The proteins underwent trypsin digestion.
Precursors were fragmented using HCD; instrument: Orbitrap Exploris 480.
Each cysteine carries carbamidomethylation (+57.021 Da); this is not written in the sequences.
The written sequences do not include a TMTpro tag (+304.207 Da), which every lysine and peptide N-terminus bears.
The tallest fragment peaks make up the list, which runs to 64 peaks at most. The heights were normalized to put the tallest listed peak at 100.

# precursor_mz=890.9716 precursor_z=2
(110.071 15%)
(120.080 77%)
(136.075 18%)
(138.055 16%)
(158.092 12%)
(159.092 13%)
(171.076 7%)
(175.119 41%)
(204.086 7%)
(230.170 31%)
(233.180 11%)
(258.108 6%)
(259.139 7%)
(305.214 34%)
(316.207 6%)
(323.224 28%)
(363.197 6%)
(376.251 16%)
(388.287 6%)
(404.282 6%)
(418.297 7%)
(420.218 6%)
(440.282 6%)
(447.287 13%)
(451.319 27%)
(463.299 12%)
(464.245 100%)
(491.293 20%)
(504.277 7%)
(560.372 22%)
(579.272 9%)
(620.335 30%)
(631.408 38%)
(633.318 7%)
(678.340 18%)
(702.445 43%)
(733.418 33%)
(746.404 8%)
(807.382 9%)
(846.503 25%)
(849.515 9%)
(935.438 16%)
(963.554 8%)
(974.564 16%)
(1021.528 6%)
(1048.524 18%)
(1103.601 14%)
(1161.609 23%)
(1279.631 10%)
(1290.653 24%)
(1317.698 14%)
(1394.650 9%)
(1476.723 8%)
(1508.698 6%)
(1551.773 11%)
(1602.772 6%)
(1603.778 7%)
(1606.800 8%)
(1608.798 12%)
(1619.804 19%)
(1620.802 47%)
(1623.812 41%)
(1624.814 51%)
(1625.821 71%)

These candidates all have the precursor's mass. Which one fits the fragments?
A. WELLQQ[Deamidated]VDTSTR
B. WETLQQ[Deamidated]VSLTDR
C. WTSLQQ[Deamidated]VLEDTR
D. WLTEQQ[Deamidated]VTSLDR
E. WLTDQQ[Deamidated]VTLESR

A (WELLQQ[Deamidated]VDTSTR). Tally of matched b and y ions: 17 for A, 7 for B, 5 for C, 4 for D and 5 for E.

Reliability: 99%
Identified fragments:
  175.119 y1
  363.197 y3
  464.245 y4
  579.272 y5
  678.340 y6
  807.382 y7
  935.438 y8
  1048.524 y9
  1161.609 y10
  1290.653 y11
  491.293 b1
  620.335 b2
  733.418 b3
  846.503 b4
  974.564 b5
  1103.601 b6
  1317.698 b8
  158.092 y1-17
  259.139 y2-17
  463.299 a1
  159.092 immonium W
  305.214 cleaved tag